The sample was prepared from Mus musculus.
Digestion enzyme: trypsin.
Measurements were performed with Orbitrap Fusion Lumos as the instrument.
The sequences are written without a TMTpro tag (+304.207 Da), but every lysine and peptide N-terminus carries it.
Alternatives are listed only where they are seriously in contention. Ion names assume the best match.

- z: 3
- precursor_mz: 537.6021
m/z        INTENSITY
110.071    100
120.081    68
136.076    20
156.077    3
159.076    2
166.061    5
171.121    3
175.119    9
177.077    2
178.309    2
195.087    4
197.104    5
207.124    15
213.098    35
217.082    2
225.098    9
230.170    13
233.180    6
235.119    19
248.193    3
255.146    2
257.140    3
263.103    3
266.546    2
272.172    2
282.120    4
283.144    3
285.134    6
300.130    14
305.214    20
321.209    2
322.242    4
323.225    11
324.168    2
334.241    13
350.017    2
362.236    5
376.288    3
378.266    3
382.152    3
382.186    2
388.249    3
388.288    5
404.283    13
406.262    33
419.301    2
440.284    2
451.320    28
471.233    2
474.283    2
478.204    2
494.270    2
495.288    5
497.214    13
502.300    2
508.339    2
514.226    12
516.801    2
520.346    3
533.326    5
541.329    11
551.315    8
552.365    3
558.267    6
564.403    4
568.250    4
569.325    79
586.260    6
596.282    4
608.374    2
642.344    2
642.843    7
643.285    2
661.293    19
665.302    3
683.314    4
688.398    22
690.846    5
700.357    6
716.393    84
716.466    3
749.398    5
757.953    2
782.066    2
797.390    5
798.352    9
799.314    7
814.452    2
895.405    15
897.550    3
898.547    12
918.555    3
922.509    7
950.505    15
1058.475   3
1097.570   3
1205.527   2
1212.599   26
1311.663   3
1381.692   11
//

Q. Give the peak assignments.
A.
213.10 y2
300.13 y3
514.23 y5
661.29 y6
798.35 y7
895.41 y8
1205.53 y10
406.26 b1
569.33 b2
716.39 b3
950.51 b5
1097.57 b6
1212.60 b7
1311.66 b8
195.09 y2-H2O
282.12 y3-H2O
643.29 y6-H2O
551.32 b2-H2O
690.85 b9-H2O^2+
378.27 a1
541.33 a2
688.40 a3
922.51 a5
197.10 int. SH-CO
207.12 int. PH-CO
225.10 int. SH
235.12 int. PH
257.14 int. HF-CO
263.10 int. FD
285.13 int. HF
324.17 int. VSH
382.19 int. FPH
497.21 int. PHFD
596.28 int. PHFDV
683.31 int. PHFDVS
110.07 imm H
120.08 imm F
136.08 imm Y
305.21 tag ion

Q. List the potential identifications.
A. TYFPHFDVSHG
Chance of being right: 99%

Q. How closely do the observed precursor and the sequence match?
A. -0.3 ppm, based on a calculated m/z of 537.6023.

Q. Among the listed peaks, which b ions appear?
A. b1, b2, b3, b5, b6, b7 and b8.